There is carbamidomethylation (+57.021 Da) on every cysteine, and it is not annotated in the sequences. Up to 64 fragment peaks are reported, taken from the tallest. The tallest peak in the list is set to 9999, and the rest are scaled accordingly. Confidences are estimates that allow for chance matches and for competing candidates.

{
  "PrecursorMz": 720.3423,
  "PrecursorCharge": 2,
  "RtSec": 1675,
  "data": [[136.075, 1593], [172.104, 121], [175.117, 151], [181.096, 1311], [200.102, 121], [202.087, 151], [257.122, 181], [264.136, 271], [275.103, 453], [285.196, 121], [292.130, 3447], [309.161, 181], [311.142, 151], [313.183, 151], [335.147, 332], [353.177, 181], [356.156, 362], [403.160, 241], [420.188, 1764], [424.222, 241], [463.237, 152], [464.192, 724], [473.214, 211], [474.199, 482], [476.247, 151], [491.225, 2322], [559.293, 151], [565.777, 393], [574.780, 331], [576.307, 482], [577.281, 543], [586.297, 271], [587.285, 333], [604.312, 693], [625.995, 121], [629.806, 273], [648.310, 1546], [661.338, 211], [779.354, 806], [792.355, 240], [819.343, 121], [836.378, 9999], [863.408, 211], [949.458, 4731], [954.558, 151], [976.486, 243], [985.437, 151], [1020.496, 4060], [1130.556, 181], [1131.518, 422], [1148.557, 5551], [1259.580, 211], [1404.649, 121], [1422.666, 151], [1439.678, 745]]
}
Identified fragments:
836.378 → y7
1148.557 → y10
949.458 → y8
1020.496 → y9
292.130 → b2
491.225 → b4
420.188 → b3
136.075 → imm Y
648.310 → y5
779.354 → y6
1439.678 → prec
464.192 → y3
604.312 → b5
577.281 → y4
474.199 → b4-NH3
275.103 → b2-NH3
1131.518 → y10-NH3
565.777 → y10-H2O 2+
587.285 → b5-NH3
335.147 → y2
574.780 → y10 2+
629.806 → y11-H2O 2+
264.136 → a2
586.297 → b5-H2O
976.486 → b9
403.160 → b3-NH3
473.214 → b4-H2O
661.338 → b6
863.408 → b8
1259.580 → y11-NH3
257.122 → internal-QQ
1130.556 → y10-H2O
175.117 → y1
200.102 → internal-QA
819.343 → y7-NH3
Potential peptides:
* YQQAIGMAIECR, secure
Monoisotopic mass: 1438.6697 Da
Mass error: +0.2 ppm
Bond coverage: 10 of 11
Observed mass: 1438.670 Da

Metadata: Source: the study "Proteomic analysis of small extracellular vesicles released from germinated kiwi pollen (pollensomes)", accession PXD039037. Material from Actinidia chinensis was analysed. Extracellular vesicles (pollensomes) were isolated from the medium of kiwi pollen germinated in vitro and profiled by proteomics. The aim was to characterise the vesicle proteome and its markers such as ALIX homolog. Sample conditions: material: extracellular vesicles from pollen; treatment: germinated pollen; medium: germination medium (10% sucrose, boric acid, calcium nitrate). Enzymatic digestion was performed using trypsin. The instrument used was TripleTOF 6600.